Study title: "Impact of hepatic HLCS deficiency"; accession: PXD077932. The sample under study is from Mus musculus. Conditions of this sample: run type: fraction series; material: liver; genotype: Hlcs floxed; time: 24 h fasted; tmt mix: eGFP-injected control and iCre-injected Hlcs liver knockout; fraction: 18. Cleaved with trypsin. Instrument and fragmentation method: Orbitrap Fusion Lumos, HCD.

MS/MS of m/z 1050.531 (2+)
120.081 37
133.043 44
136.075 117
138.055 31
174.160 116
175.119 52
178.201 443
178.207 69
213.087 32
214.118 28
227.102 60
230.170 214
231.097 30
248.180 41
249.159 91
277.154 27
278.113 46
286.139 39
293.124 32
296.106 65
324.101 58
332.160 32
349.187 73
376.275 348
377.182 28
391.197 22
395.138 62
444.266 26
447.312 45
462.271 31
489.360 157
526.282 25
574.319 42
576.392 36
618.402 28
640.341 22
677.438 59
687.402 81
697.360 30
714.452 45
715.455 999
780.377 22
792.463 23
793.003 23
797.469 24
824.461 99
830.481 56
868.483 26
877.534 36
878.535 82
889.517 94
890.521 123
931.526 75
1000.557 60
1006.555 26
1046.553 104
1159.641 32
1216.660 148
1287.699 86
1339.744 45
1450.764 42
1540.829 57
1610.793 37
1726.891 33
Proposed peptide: LYGGVC[Carbamidomethyl]YAGIDTDPELK[TMT6plex] - 0.99
Formula: C91[13C]4H147N20[15N]O30S; Intensity explained: 58%; Precursor neutral mass: 2099.047 Da; Order not shown by the fragments: L1-Y2
Annotation: 133.043 (immonium C(cam)), 136.075 (immonium Y), 213.087 (DP internal), 214.118 (GGV internal), 227.102 (PE internal), 230.170 (cleaved tag), 249.159 (a2), 277.154 (b2), 278.113 (YGG internal), 286.139 (GID internal), 296.106 (C[Carbamidomethyl]Y-CO internal), 324.101 (C[Carbamidomethyl]Y internal), 376.275 (y1), 377.182 (YGGV internal), 391.197 (b4), 395.138 (C[Carbamidomethyl]YA internal), 489.360 (y2), 618.402 (y3), 715.455 (y4), 830.481 (y5), 931.526 (y6), 1046.553 (y7), 1159.641 (y8), 1216.660 (y9), 1287.699 (y10), 1450.764 (y11), 1610.793 (y12)